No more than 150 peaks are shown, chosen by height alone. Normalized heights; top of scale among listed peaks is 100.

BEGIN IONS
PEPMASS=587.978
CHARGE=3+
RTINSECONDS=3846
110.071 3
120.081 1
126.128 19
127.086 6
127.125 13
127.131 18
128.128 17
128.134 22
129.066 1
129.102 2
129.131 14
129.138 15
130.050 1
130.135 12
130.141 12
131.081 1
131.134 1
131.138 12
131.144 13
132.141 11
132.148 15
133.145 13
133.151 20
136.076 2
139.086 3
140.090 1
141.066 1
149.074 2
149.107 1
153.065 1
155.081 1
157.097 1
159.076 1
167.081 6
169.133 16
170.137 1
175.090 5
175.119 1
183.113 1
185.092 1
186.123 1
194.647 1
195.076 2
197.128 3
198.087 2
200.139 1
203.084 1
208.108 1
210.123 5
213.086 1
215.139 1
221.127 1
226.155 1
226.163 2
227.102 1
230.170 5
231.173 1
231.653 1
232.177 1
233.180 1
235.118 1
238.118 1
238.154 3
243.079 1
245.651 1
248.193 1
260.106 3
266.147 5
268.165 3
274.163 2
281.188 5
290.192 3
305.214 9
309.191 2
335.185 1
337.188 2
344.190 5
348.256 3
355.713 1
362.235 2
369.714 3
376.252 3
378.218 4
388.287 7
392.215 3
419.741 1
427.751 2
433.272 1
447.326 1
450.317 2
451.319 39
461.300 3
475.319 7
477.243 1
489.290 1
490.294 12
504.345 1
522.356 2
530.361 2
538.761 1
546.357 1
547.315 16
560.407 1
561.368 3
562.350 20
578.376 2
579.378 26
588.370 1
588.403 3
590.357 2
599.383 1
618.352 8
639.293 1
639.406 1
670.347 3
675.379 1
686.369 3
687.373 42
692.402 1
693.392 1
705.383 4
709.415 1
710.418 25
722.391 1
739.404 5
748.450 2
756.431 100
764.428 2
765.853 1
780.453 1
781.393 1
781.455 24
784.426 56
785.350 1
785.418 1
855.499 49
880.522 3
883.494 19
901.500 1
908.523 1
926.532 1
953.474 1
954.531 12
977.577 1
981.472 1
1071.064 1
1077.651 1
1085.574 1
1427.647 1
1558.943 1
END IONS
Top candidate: [+304.2071]-GQGAS[+79.9663]PVAMQK[+304.2071]
Confidence: 99%
Chemical formula: C60[13C]14H127N16[15N]4O24PS
Share of listed intensity explained: 65%
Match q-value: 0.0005
From protein: Vinculin (Vcl, P85972)
Protein positions: 342-352
Protein's organism: Rattus norvegicus
Neutral mass: 1760.912 Da
Order not shown by the fragments: none
Assigned peaks: 126.128 is tag reporter; 127.125 is tag reporter; 127.131 is tag reporter; 128.128 is tag reporter; 128.134 is tag reporter; 129.066 is internal-GA; 129.131 is tag reporter; 129.138 is tag reporter; 130.135 is tag reporter; 130.141 is tag reporter; 131.134 is tag reporter; 131.138 is tag reporter; 131.144 is tag reporter; 132.141 is tag reporter; 132.148 is tag reporter; 133.145 is tag reporter; 133.151 is tag reporter; 169.133 is internal-PV-28; 170.137 is internal-PV-28 13C; 175.090 is internal-AM-28; 197.128 is internal-PV; 203.084 is internal-AM; 226.163 is y1(2+); 260.106 is internal-MQ; 268.165 is internal-PVA; 290.192 is y2(2+); 305.214 is cleaved tag; 355.713 is y3(2+); 362.235 is b1; 451.319 is y1; 489.290 is y6(2+); 490.294 is b2; 547.315 is b3; 561.368 is y2-18; 562.350 is y2-17; 579.378 is y2; 590.357 is a4; 618.352 is b4; 687.373 is b5-98; 693.392 is y3-17; 710.418 is y3; 764.428 is y4-17; 781.455 is y4; 784.426 is b6-98; 785.350 is b5; 880.522 is y5; 883.494 is b7-98; 953.474 is a7; 954.531 is b8-98; 977.577 is y6; 981.472 is b7; 1085.574 is b9-98

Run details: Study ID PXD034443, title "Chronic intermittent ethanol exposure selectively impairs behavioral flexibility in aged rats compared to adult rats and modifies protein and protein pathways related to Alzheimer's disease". The material is from Rattus norvegicus. Conditions of this sample: material: hippocampus; time: aged (70 weeks old at start); extract: phosphopeptide enrichment; tmt mix: ethanol gavage and water gavage rats; fraction: 11. The proteins underwent trypsin digestion. Acquisition was done on Q Exactive HF.